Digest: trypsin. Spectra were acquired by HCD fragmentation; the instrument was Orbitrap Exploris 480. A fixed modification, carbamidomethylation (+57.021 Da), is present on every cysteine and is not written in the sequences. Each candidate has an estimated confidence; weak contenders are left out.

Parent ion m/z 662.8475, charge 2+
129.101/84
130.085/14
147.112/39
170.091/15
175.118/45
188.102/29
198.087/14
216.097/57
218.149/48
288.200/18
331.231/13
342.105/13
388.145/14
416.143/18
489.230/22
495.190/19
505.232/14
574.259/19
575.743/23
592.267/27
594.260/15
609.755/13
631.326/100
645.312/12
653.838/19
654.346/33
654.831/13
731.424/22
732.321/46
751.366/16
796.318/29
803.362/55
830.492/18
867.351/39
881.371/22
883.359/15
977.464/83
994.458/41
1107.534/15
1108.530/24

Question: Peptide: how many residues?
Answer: It contains 13 residues.

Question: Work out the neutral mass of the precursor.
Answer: 1323.680 Da, the result of (m/z minus 1.00728) times 2.

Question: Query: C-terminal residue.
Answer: K, that is, lysine.

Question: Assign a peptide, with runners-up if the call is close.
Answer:
1) GADNHVATDLIAK | 99%

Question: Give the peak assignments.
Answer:
129.101: y1-H2O
130.085: y1-NH3
147.112: y1
216.097: a3
218.149: y2
331.231: y3
495.190: b5
594.260: b6
653.838: precursor-H2O++
731.424: y7
830.492: y8
881.371: b9
994.458: b10
1107.534: b11